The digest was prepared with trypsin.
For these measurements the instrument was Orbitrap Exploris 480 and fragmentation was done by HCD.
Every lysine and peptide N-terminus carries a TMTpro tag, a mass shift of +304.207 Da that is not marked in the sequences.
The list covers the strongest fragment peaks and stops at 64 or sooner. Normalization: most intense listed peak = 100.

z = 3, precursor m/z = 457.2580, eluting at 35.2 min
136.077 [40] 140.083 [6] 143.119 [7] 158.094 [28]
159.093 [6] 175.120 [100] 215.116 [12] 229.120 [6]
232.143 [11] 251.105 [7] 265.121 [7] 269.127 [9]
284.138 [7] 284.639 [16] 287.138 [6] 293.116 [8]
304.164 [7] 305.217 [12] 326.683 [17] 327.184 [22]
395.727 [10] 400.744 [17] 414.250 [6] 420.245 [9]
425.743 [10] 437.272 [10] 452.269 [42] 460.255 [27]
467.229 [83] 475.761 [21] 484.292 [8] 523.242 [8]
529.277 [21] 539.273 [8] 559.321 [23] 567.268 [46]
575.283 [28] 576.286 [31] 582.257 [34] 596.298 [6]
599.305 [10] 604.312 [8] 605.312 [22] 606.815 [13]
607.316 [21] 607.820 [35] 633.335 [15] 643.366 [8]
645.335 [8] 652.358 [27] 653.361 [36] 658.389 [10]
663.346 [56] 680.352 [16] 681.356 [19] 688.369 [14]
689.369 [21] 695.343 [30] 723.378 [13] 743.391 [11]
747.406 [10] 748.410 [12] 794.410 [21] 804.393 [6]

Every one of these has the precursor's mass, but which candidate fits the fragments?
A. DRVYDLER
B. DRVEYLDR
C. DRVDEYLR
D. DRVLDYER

(D)
b and y ions matched: 6 for A, 5 for B, 6 for C and 9 for D.

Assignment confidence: confident
Fragment matches:
y1 175.12
y3 467.23
b5++ 452.27
imm(Y) 136.08
y4 582.26
y5 695.34
y1-NH3 158.09
b2-NH3 559.32
y6 794.41
y7++ 475.76
cleaved tag 305.22
b3-NH3 658.39
b1 420.25
RVLD internal 484.29
y2 304.16
y2-NH3 287.14